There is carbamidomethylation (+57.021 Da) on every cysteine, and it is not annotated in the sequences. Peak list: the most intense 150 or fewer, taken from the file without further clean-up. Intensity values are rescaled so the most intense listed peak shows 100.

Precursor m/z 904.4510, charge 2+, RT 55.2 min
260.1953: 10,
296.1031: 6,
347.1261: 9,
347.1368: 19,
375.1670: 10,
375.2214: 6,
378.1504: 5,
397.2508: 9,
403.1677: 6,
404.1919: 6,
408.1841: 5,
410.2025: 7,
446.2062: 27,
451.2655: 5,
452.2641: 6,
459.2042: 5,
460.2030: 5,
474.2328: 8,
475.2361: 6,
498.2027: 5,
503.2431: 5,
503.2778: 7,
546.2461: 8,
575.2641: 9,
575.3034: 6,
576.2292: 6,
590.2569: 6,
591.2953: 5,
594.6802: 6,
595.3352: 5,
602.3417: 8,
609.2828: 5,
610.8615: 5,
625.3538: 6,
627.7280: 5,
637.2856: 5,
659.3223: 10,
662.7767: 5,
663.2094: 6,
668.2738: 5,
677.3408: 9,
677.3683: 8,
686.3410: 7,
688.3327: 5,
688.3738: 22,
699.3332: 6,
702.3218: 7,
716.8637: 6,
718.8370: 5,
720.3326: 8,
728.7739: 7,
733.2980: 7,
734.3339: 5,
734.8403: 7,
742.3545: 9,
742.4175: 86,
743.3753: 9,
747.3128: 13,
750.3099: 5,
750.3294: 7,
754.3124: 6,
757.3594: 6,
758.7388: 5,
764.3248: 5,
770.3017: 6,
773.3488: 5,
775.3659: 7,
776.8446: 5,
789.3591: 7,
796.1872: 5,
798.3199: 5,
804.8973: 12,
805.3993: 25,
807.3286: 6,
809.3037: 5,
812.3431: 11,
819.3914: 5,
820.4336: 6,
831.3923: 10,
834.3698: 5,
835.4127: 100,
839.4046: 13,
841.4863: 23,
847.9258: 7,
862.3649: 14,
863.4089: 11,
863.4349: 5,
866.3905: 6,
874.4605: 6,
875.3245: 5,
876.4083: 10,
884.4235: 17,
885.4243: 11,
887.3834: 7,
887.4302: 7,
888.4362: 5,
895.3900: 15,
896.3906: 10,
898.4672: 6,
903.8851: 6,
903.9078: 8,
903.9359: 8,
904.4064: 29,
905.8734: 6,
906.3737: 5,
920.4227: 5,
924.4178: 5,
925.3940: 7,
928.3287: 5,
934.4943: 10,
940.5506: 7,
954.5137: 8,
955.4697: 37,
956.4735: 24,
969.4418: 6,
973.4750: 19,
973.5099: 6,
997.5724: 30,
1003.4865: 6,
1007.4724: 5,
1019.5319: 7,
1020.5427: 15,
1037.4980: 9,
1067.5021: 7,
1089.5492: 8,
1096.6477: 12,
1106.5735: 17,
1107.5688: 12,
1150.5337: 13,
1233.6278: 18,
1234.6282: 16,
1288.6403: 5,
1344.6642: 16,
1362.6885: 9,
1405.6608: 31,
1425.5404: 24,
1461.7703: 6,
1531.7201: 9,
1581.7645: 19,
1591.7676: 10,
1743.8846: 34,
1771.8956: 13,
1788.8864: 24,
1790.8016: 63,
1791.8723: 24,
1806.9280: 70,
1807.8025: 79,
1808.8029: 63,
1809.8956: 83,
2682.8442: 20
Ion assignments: y2 260.1953, b3 347.1368, internal QM(+15.99)V 375.1670, y3 375.2214, b4 446.2062, y5 575.3034, internal PYAED 576.2292, b6 702.3218, b7 789.3591, y14^2+ 804.8973, y7 835.4127, b8-H2O 884.4235, b8-H2O M+1 885.4243, b9-H2O 955.4697, b9-H2O M+1 956.4735, b9 973.4750, y9 1019.5319, y10-NH3 1089.5492, y10 1106.5735, y10 M+1 1107.5688, y12-H2O 1344.6642, y12 1362.6885, y13 1461.7703, y14-NH3 1591.7676
Peptide candidates:
1. AQM(+15.99)VQQSLAPYAEDLK: 99%
Matched intensity: 21% | Backbone bonds with an ion: 9 of 15 | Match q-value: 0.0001 | Residues the ladder does not order: A1-Q2, L8-A9, P10-Y11, A12-E13, L15-K16

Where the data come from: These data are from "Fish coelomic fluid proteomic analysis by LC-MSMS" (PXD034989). Protein cleavage by trypsin. Instrument = timsTOF Pro.